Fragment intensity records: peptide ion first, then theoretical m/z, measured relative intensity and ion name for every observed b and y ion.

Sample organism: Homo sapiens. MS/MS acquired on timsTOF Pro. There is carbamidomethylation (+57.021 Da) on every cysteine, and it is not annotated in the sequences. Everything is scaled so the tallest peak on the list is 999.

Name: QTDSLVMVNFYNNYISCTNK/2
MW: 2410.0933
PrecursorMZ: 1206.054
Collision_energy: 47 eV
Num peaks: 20
345.1405 429 b(3)+
362.2034 342 y(3)+
432.1725 373 b(4)+
522.2341 249 y(4)+
545.2566 194 b(5)+
609.2661 394 y(5)+
644.3250 999 b(6)+
722.3502 349 y(6)+
775.3655 183 b(7)+
874.4339 280 b(8)+
885.4135 221 y(7)+
988.4768 287 b(9)+
999.4564 460 y(8)+
1113.4994 211 y(9)+
1135.5452 204 b(10)+
1276.5626 280 y(10)+
1423.6311 332 y(11)+
1537.6740 214 y(12)+
1636.7424 62 y(13)+
1689.7577 31 b(14)+

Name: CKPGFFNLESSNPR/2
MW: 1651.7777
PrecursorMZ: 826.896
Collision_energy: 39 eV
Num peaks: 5
289.1329 440 b(2)+
689.3213 999 y(6)+
916.4483 192 y(8)+
1267.6066 176 y(11)+
1364.6593 184 y(12)+

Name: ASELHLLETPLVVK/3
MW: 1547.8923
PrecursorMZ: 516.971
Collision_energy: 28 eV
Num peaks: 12
278.1969 897 y(5)++
458.3337 85 y(4)+
555.3865 477 y(5)+
574.8555 596 y(10)++
631.3976 999 y(11)++
651.3461 477 b(6)+
656.4341 290 y(6)+
739.4349 568 y(13)++
785.4767 426 y(7)+
893.4727 380 b(8)+
898.5608 199 y(8)+
1011.6448 62 y(9)+

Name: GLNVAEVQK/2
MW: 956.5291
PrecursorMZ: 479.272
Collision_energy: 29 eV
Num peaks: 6
285.1557 261 b(3)+
503.2824 339 y(4)+
574.3195 999 y(5)+
673.3879 403 y(6)+
683.3723 420 b(7)+
787.4308 472 y(7)+

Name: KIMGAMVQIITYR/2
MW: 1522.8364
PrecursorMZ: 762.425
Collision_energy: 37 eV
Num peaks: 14
439.2299 813 y(3)+
501.2854 296 b(5)+
552.3140 413 y(4)+
632.3259 792 b(6)+
665.3981 620 y(5)+
731.3943 441 b(7)+
793.4567 634 y(6)+
859.4528 269 b(8)+
892.5251 999 y(7)+
972.5369 393 b(9)+
1023.5656 372 y(8)+
1085.6210 572 b(10)+
1151.6241 338 y(10)+
1282.6647 999 y(11)+

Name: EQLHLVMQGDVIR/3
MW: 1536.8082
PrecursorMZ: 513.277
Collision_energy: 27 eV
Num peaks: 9
258.1085 266 b(2)+
502.2984 999 y(4)+
508.2514 429 b(4)+
559.3198 782 y(5)+
621.3355 494 b(5)+
687.3784 983 y(6)+
720.4039 516 b(6)+
818.4189 320 y(7)+
851.4444 304 b(7)+

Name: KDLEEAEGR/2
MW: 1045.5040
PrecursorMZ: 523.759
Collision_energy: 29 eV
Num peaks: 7
486.2558 328 b(4)+
561.2627 581 y(5)+
615.2985 307 b(5)+
686.3356 137 b(6)+
690.3053 798 y(6)+
803.3893 53 y(7)+
918.4163 999 y(8)+

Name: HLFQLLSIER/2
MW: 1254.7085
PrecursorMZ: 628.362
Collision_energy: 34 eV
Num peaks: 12
251.1503 681 b(2)+
398.2187 551 b(3)+
504.2776 290 y(4)+
526.2772 562 b(4)+
617.3617 732 y(5)+
639.3613 272 b(5)+
730.4457 659 y(6)+
752.4454 426 b(6)+
858.5043 891 y(7)+
1005.5728 999 y(8)+
1081.6040 562 b(9)+
1118.6569 318 y(9)+

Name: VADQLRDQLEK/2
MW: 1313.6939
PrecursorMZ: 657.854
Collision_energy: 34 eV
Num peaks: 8
276.1554 999 y(2)+
414.1983 176 b(4)+
517.2980 488 y(4)+
527.2824 607 b(5)+
798.4105 639 b(7)+
926.4690 576 b(8)+
1039.5531 456 b(9)+
1168.5957 639 b(10)+

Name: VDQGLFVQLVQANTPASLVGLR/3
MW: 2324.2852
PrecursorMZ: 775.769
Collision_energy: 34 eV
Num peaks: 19
343.1612 631 b(3)+
406.7531 999 y(8)++
444.2929 348 y(4)+
513.2667 154 b(5)+
557.3770 162 y(5)+
644.4090 336 y(6)+
660.3351 493 b(6)+
715.4461 299 y(7)+
719.9225 328 y(14)++
759.4036 392 b(7)+
783.9517 429 y(15)++
812.4988 942 y(8)+
887.4622 287 b(8)+
913.5466 510 y(9)+
1000.5462 263 b(9)+
1027.5895 303 y(10)+
1098.6266 174 y(11)+
1099.6146 332 b(10)+
1226.6852 190 y(12)+

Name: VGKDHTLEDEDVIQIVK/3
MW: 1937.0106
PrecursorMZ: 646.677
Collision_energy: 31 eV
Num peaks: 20
376.2085 733 b(7)++
487.3239 461 y(4)+
537.2780 508 b(5)+
562.7646 609 b(10)++
594.3113 112 y(10)++
600.4079 780 y(5)+
620.2780 644 b(11)++
638.3256 650 b(6)+
669.8123 644 b(12)++
699.4763 633 y(6)+
751.4097 491 b(7)+
769.9067 414 y(13)++
814.5033 999 y(7)+
846.9256 443 b(15)++
880.4523 390 b(8)+
943.5459 319 y(8)+
995.4792 343 b(9)+
1058.5729 331 y(9)+
1187.6154 426 y(10)+
1239.5488 59 b(11)+